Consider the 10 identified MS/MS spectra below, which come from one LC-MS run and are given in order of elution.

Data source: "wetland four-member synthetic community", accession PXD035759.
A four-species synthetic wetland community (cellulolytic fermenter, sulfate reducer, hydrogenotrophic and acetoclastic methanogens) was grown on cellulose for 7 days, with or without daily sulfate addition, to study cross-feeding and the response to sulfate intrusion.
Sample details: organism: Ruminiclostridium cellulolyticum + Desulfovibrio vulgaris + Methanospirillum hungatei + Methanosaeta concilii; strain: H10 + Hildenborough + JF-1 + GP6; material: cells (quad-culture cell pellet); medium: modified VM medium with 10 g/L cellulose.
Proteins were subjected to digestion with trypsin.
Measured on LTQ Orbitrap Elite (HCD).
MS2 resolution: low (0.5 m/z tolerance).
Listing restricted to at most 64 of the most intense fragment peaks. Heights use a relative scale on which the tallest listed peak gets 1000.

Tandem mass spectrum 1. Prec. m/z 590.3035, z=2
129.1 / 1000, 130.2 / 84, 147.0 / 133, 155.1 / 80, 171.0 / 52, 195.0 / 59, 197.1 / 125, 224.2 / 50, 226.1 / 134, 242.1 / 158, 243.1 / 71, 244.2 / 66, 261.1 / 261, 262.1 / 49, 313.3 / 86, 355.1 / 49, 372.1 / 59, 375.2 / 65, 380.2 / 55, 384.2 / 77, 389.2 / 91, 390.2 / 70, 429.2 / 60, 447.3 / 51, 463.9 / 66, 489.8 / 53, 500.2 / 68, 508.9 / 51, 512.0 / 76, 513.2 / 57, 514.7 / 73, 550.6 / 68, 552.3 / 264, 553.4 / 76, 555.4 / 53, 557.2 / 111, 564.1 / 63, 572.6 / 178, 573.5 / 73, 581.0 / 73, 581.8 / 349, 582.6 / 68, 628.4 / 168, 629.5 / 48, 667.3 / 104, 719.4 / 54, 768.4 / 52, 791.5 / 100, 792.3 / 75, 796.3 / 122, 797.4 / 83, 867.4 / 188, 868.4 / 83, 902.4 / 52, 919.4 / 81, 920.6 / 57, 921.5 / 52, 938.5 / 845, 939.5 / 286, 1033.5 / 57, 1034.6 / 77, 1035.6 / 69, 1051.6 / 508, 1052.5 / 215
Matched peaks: 147.0 (y1 +K), 261.1 (y2 +N), 389.2 (y3 +Q), 552.3 (y4 +Y), 667.3 (y5 +D), 796.3 (y6 +E), 867.4 (y7 +A), 938.5 (y8 +A), 1051.6 (y9 +L), 242.1 (b2 +KL), 313.3 (b3 +A), 384.2 (b4 +A), 628.4 (b6 +ED), 791.5 (b7 +Y), 919.4 (b8 +Q), 129.1 (y1-H2O), 1034.6 (y9-NH3), 224.2 (b2-H2O), 902.4 (b8-NH3), 581.8 (precursor-H2O(2+)), 553.4 (y4 M+1), 629.5 (b6 M+1), 868.4 (y7 M+1), 939.5 (y8 M+1), 1052.5 (y9 M+1)
Candidates, best first:
1. KLAAEDYQNK - 99%

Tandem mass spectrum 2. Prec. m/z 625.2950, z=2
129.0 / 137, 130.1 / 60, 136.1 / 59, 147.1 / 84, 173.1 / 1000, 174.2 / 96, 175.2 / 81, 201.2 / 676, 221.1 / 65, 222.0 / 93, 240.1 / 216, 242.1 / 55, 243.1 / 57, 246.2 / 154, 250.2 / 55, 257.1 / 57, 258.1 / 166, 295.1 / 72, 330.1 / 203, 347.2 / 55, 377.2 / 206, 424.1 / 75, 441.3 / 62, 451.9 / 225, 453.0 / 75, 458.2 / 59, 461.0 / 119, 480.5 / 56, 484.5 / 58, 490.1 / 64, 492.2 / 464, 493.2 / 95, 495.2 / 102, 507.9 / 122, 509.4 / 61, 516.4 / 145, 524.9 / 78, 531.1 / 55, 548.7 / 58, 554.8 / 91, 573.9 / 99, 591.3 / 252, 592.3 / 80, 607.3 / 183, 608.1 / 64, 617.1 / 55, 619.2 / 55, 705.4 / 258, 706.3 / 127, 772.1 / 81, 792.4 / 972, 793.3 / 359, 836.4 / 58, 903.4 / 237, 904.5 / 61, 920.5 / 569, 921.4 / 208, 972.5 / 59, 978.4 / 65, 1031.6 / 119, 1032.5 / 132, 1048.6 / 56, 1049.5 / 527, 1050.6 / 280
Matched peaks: 246.2 (y2 +AR), 377.2 (y3 +M), 492.2 (y4 +D), 591.3 (y5 +V), 705.4 (y6 +N), 792.4 (y7 +S), 920.5 (y8 +Q), 461.0 (y8(2+)), 1049.5 (y9 +E), 201.2 (b2 +SL), 330.1 (b3 +E), 458.2 (b4 +Q), 903.4 (y8-NH3), 451.9 (y8-H2O(2+)), 1031.6 (y9-H2O), 1032.5 (y9-NH3), 516.4 (y9-H2O(2+)), 441.3 (b4-NH3), 173.1 (a2), 493.2 (y4 M+1), 592.3 (y5 M+1), 706.3 (y6 M+1), 793.3 (y7 M+1), 904.5 (y8-NH3 M+1), 921.4 (y8 M+1), 1050.6 (y9 M+1)
Candidates, best first:
1. SLEQSNVDMAR - 99%

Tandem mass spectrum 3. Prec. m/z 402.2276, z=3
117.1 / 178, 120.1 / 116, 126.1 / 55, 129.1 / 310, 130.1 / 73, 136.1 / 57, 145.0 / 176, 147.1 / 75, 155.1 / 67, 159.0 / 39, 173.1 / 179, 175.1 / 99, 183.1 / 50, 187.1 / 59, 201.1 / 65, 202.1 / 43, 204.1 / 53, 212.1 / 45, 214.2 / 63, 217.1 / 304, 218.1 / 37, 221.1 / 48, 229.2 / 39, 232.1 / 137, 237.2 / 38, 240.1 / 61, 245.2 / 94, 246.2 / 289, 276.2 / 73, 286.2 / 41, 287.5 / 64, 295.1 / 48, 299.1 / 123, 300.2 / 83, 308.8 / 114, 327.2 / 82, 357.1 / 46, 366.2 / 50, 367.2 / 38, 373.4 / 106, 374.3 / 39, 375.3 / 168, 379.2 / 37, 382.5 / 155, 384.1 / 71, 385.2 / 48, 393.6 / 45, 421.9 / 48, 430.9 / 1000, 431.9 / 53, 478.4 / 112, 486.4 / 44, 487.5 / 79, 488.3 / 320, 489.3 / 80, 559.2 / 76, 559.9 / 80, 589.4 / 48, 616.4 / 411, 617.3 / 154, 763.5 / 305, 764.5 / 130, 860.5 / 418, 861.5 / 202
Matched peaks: 175.1 (y1 +R), 246.2 (y2 +A), 375.3 (y3 +E), 488.3 (y4 +L), 616.4 (y5 +K), 308.8 (y5(2+)), 763.5 (y6 +F), 382.5 (y6(2+)), 860.5 (y7 +P), 430.9 (y7(2+)), 487.5 (y8(2+) +L), 145.0 (b2 +SG), 232.1 (b3 +S), 173.1 (b4(2+) +L), 589.4 (b6 +PF), 295.1 (b6(2+)), 229.2 (y2-NH3), 478.4 (y8-H2O(2+)), 214.2 (b3-H2O), 327.2 (b4-H2O), 286.2 (b6-H2O(2+)), 117.1 (a2), 204.1 (a3), 373.4 (y6-H2O(2+) or y10(3+)), 120.1 (imm(F)), 489.3 (y4 M+1), 617.3 (y5 M+1), 764.5 (y6 M+1), 861.5 (y7 M+1)
Candidates, best first:
1. SGSLPFKLEAR - 99%

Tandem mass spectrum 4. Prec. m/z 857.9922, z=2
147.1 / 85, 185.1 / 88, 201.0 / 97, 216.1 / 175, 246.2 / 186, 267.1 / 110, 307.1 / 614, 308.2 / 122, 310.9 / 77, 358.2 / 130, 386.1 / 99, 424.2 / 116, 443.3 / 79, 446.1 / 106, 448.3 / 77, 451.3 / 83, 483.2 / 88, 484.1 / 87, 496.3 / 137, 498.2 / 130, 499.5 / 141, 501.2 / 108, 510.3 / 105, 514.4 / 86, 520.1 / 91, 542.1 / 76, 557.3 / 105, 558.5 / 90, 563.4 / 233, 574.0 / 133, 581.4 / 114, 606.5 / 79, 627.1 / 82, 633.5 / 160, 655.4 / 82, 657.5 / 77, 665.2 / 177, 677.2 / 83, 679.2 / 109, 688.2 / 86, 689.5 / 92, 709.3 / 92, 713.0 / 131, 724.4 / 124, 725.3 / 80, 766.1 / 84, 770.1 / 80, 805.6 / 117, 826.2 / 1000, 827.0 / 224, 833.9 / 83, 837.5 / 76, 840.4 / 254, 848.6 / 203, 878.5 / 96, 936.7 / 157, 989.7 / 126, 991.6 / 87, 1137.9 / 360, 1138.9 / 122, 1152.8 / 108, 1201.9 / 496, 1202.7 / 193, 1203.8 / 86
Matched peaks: 147.1 (y1 +K), 246.2 (y2 +V), 563.4 (y5 +M(+15.99)GI), 878.5 (y8 +VTD), 991.6 (y9 +I), 1201.9 (y11 +PL), 766.1 (y15(2+)), 185.1 (b2 +AL), 386.1 (b5 +GGS), 514.4 (b6 +K), 724.4 (b8 +PL), 837.5 (b9 +I), 936.7 (b10 +V), 1152.8 (b12 +TD), 358.2 (a5), 496.3 (b6-H2O or y9(2+))
Candidates, best first:
1. ALGGSKPLIVTDM(+15.99)GIVK - 99%

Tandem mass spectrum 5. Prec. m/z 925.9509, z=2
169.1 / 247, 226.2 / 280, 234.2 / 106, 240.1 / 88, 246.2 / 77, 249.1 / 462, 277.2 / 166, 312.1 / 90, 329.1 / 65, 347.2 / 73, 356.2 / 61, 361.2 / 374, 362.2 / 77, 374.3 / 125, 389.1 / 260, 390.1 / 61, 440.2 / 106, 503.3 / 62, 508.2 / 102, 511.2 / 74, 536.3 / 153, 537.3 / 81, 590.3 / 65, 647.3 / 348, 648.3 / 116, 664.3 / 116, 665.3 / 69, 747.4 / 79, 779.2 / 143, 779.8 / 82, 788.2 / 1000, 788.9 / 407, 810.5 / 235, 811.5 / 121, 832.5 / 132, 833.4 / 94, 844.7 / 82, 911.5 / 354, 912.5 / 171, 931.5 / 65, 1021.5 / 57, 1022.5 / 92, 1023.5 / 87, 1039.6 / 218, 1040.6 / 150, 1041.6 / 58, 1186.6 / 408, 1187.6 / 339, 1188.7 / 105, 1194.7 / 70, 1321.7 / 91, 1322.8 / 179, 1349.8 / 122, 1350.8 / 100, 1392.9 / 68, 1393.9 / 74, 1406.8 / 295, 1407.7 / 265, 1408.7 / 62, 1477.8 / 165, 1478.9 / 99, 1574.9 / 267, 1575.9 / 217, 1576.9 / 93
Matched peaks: 246.2 (y2 +VK), 503.3 (y4 +EQ), 590.3 (y5 +S), 810.5 (y7 +YG), 911.5 (y8 +T), 1039.6 (y9 +Q), 1186.6 (y10 +F), 1349.8 (y11 +Y), 1406.8 (y12 +G), 1574.9 (y14 +PA), 788.2 (y14(2+)), 844.7 (y15(2+) +L), 277.2 (b2 +YL), 1041.6 (b9), 1021.5 (y9-H2O), 1022.5 (y9-NH3), 779.2 (y14-H2O(2+)), 356.2 (b3-H2O), 249.1 (a2), 374.3 (y3 or b3), 647.3 (y6 or b6-H2O), 1477.8 (y13 or b13), 811.5 (y7 M+1), 912.5 (y8 M+1), 1040.6 (y9 M+1), 1187.6 (y10 M+1), 1350.8 (y11 M+1), 1407.7 (y12 M+1), 1575.9 (y14 M+1)
Candidates, best first:
1. YLPAGYFQTYGSEQVK - 99%

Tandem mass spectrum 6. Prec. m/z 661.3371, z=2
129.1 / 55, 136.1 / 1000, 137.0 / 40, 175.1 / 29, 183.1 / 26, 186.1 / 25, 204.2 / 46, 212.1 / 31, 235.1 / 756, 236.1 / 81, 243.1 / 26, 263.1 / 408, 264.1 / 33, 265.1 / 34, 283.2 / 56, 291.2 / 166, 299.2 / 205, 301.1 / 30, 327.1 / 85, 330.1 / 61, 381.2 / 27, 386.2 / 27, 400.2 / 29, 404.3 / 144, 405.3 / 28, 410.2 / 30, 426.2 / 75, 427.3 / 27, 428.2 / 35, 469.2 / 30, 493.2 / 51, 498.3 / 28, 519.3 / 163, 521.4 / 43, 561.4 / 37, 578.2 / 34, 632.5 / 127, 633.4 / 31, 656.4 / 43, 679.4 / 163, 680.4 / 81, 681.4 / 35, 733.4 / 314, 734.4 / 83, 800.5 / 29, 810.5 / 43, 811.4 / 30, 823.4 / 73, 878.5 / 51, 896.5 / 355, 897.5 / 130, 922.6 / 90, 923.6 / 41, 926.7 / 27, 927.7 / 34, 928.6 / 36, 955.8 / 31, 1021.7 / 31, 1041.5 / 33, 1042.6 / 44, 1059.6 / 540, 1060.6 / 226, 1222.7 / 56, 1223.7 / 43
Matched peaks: 204.2 (y2 +GK), 291.2 (y3 +S), 404.3 (y4 +L), 519.3 (y5 +D), 632.5 (y6 +L), 733.4 (y7 +T), 896.5 (y8 +Y), 1059.6 (y9 +Y), 1222.7 (y10 +Y), 263.1 (b2 +VY), 426.2 (b3 +Y), 129.1 (y1-H2O), 186.1 (y2-H2O), 386.2 (y4-H2O), 878.5 (y8-H2O), 1041.5 (y9-H2O), 1042.6 (y9-NH3), 235.1 (a2), 561.4 (a4), 136.1 (imm(Y)), 405.3 (y4 M+1), 427.3 (b3 M+1), 633.4 (y6 M+1), 734.4 (y7 M+1), 897.5 (y8 M+1), 1060.6 (y9 M+1), 1223.7 (y10 M+1)
Candidates, best first:
1. VYYYTLDLSGK - 99%

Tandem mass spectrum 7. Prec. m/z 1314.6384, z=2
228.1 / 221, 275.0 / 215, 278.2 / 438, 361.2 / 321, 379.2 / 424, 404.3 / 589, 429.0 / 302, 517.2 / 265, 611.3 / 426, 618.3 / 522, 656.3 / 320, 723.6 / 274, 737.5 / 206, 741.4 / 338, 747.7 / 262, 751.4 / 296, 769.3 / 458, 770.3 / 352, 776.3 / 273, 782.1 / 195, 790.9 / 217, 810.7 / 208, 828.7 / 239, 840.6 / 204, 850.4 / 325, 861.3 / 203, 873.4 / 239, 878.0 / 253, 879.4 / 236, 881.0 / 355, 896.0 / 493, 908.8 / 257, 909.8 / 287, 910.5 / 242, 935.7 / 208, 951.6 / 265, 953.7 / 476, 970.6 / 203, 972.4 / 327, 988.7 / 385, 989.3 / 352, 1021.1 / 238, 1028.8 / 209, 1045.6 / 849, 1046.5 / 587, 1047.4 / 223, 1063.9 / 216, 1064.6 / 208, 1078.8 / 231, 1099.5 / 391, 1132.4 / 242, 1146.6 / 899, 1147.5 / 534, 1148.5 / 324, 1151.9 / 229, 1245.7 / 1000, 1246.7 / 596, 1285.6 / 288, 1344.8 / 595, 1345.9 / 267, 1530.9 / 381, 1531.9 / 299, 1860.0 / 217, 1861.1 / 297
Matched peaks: 404.3 (y4), 517.2 (y5 +I), 618.3 (y6 +T), 988.7 (y10), 1045.6 (y11 +G), 1146.6 (y12 +T), 1245.7 (y13 +V), 1344.8 (y14 +V), 1530.9 (y15 +W), 1860.0 (y18 +SNQ), 278.2 (b2 +NY), 379.2 (b3 +T), 656.3 (b5 +YN), 769.3 (b6 +L), 878.0 (y17-H2O(2+)), 361.2 (b3-H2O), 751.4 (b6-H2O), 741.4 (a6), 970.6 (b8 or y10-H2O), 1046.5 (y11 M+1), 1147.5 (y12 M+1), 1246.7 (y13 M+1), 1345.9 (y14 M+1), 1531.9 (y15 M+1), 1861.1 (y18 M+1)
Candidates, best first:
1. NYTYNLSNQWVVTGGANQTIEAGK - 99%

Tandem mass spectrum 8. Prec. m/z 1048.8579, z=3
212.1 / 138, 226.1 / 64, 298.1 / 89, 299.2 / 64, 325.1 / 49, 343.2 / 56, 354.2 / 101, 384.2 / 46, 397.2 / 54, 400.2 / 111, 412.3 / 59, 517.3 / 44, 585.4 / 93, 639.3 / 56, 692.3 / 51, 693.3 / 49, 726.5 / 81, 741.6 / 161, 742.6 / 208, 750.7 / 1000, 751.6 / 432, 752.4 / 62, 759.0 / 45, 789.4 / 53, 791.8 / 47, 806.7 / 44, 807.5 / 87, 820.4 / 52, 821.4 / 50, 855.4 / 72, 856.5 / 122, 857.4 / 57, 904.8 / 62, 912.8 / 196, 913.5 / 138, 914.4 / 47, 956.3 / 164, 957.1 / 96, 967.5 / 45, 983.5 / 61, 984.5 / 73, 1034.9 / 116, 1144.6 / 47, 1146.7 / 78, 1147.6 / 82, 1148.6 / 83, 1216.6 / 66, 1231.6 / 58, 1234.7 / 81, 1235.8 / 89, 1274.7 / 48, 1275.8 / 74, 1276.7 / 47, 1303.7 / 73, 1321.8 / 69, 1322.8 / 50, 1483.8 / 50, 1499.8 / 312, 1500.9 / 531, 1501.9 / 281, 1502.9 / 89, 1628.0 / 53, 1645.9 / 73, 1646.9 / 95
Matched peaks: 343.2 (y3 +PVK), 400.2 (y4 +G), 585.4 (y6 +NA), 741.6 (y8 +GV), 855.4 (y9 +N), 983.5 (y10 +Q), 1146.7 (y11 +Y), 1274.7 (y12 +Q), 1499.8 (y14 +PQ), 750.7 (y14(2+)), 912.8 (y17(2+) +PNI), 956.3 (y18(2+) +S), 807.5 (b8), 1234.7 (b13), 1321.8 (b14 +S), 1645.9 (b17 +PNI), 298.1 (b3-H2O), 397.2 (b4-H2O), 789.4 (b8-H2O), 1216.6 (b13-H2O), 1303.7 (b14-H2O), 1628.0 (b17-H2O), 1322.8 (b14 M+1)
Candidates, best first:
1. DLSVSGTM(+15.99)LSGGISPNIPQQYQNGVNAGPVK - 90%

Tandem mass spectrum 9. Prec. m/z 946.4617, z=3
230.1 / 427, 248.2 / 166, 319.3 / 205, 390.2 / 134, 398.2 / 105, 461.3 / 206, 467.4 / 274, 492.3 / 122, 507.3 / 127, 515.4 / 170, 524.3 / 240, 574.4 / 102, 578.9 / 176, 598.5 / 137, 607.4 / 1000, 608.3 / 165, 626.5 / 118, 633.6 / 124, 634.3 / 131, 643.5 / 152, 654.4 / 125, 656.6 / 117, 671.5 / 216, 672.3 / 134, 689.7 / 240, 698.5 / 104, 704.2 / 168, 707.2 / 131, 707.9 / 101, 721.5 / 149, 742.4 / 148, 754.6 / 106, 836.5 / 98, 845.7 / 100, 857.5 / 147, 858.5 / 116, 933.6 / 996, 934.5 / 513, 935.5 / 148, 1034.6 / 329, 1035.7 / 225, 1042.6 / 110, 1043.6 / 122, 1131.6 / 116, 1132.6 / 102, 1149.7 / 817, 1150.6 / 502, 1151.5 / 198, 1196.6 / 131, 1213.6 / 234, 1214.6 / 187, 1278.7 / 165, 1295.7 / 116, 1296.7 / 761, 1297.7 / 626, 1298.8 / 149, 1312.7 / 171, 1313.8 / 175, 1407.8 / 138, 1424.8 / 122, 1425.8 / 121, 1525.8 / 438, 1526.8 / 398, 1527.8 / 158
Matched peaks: 248.2 (y2 +TK), 319.3 (y3 +A), 390.2 (y4 +A), 461.3 (y5 +A), 574.4 (y6 +L), 721.5 (y7 +F), 836.5 (y8 +D), 933.6 (y9 +P), 467.4 (y9(2+)), 1034.6 (y10 +T), 1149.7 (y11 +D), 1296.7 (y12 +F), 1424.8 (y13 +Q), 1525.8 (y14 +T), 524.3 (b6), 671.5 (b7 +F), 742.4 (b8 +A), 857.5 (b9 +D), 1042.6 (b11 +AN), 578.9 (b12(2+) +N), 1213.6 (b13 +G), 607.4 (b13(2+)), 1312.7 (b14 +V), 1131.6 (y11-H2O), 1278.7 (y12-H2O), 1407.8 (y13-NH3), 754.6 (y14-H2O(2+)), 507.3 (b6-NH3), 654.4 (b7-NH3), 1196.6 (b13-NH3), 698.5 (b15-H2O(2+)), 643.5 (a7), 1295.7 (b26(2+) or b14-NH3), 934.5 (y9 M+1), 1035.7 (y10 M+1), 1150.6 (y11 M+1), 1214.6 (b13 M+1), 1297.7 (y12 M+1), 1313.8 (b14 M+1), 1425.8 (y13 M+1), 1526.8 (y14 M+1)
Candidates, best first:
1. IAGPNAFADANNGVTQFDTPDFLAAATK - 99%

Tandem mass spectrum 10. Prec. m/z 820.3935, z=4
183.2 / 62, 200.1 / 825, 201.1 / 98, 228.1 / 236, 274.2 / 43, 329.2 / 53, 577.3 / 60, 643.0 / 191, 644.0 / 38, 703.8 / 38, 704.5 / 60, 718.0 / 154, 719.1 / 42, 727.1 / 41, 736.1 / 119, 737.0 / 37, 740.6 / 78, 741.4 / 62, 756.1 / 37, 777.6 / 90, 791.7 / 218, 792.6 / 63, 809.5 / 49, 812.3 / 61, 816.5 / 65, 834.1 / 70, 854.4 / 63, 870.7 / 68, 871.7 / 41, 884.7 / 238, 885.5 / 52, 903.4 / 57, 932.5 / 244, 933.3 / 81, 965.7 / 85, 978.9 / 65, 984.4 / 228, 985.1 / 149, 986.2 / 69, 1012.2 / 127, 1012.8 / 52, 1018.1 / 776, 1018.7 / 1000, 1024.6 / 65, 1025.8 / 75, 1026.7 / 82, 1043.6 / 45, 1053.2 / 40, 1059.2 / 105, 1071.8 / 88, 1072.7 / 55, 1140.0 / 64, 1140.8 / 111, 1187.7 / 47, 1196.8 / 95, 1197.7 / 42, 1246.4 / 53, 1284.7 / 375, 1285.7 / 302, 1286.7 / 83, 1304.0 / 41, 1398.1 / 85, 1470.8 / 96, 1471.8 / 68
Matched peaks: 274.2 (y2 +VR), 577.3 (y5 +SSE), 740.6 (y6 +Y), 854.4 (y7 +N), 1024.6 (y9 +GL), 1284.7 (y11 +PY), 643.0 (y11(2+)), 1470.8 (y12 +W), 736.1 (y12(2+)), 1071.8 (y18(2+)), 1140.0 (y19(2+) +H), 1196.8 (y20(2+) +L), 1246.4 (y21(2+) +V), 1304.0 (y22(2+) +D), 1398.1 (y24(2+) +ST), 932.5 (y24(3+)), 984.4 (y26(3+) +GV), 1018.1 (y27(3+) +T), 228.1 (b2 +NI), 329.2 (b3 +T), 200.1 (a2), 1285.7 (y11 M+1), 1471.8 (y12 M+1)
Candidates, best first:
1. NITGVSTDVLHGDSQHFWPYGLNYSSEVR - 99%